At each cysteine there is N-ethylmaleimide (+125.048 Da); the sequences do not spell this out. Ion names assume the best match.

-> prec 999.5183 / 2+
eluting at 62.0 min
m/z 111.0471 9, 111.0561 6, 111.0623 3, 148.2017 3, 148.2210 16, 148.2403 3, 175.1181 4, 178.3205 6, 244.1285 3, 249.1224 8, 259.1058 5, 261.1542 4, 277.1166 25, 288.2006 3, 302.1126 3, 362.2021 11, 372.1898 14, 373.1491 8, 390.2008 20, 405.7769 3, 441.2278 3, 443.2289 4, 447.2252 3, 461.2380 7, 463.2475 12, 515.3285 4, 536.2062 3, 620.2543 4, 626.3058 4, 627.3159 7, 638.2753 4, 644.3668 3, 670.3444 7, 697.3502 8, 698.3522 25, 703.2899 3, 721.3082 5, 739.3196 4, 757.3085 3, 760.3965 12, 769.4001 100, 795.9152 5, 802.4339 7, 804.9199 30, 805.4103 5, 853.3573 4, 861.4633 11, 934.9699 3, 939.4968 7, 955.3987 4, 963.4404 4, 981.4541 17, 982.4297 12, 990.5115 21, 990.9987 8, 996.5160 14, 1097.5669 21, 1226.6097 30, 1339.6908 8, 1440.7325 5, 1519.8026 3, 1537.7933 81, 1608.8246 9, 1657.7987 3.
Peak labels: 175.1181 is y1+, 288.2006 is y2+, 515.3285 is y4+, 644.3668 is y5+, 802.4339 is y7+, 939.4968 is y8+, 996.5160 is y9+, 1097.5669 is y10+, 1226.6097 is y11+, 1339.6908 is y12+, 670.3444 is y12++, 1440.7325 is y13+, 1537.7933 is y14+, 769.4001 is y14++, 1608.8246 is y15+, 804.9199 is y15++, 861.4633 is y16++, 277.1166 is b2+, 390.2008 is b3+, 461.2380 is b4+, 760.3965 is y14-H2O++, 795.9152 is y15-H2O++, 259.1058 is b2-H2O+, 372.1898 is b3-H2O+, 443.2289 is b4-H2O+, 249.1224 is a2+, 362.2021 is a3+, 990.5115 is prec-H2O++, 990.9987 is prec-NH3++
Possible peptides:
1. EFLAPTIETGHSAEQVLR: 99%
Modifications: none
Molecular formula: C88H140N24O29
Precursor mass error: +0.1 ppm
Share of listed intensity explained: 70%
Source protein: Proteophosphoglycan 5 (FGENESH: predicted gene_13.32, A0A0K3CT12)
Observed mass: 1997.022 Da

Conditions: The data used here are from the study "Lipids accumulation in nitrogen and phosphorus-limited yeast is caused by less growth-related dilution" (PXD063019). The study's record names Yarrowia lipolytica and Rhodotorula toruloides. Sample conditions: strain: IFO0880; material: cells; method: label-free data-dependent acquisition, Orbitrap Fusion Lumos. Digest: trypsin. Fragmentation type: HCD.